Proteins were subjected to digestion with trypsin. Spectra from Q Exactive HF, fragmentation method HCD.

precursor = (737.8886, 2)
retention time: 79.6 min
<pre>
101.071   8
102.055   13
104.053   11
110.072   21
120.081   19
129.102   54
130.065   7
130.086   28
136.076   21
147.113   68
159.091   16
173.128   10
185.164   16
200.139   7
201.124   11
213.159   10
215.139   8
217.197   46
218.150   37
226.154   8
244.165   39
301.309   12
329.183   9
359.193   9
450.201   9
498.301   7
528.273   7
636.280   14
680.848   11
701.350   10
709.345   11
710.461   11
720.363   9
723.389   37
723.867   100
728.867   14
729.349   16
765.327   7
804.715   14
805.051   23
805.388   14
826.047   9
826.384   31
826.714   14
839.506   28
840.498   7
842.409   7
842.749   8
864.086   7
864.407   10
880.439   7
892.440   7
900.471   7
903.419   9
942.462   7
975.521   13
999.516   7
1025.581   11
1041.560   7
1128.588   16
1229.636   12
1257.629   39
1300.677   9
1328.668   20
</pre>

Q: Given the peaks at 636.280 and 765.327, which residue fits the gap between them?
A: The step is 129.047; glutamate (E) has residue mass 129.043 and matches it.

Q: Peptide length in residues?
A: A total of 12 residues.

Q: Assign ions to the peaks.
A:
y1: 147.113
y2: 218.150
y4: 450.201
y5: 636.280
y6: 765.327
y7: 864.407
b2: 213.159
b4: 498.301
b6: 710.461
b7: 839.506
b8: 1025.581
b9: 1128.588
b10: 1257.629
b11: 1328.668
y1-H2O: 129.102
y1-NH3: 130.086
y2-H2O: 200.139
y2-NH3: 201.124
y3-H2O: 329.183
a2: 185.164
a10: 1229.636
a11: 1300.677
imm E: 102.055
imm W: 159.091

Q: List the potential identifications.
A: LVERLVEWCEAK, confident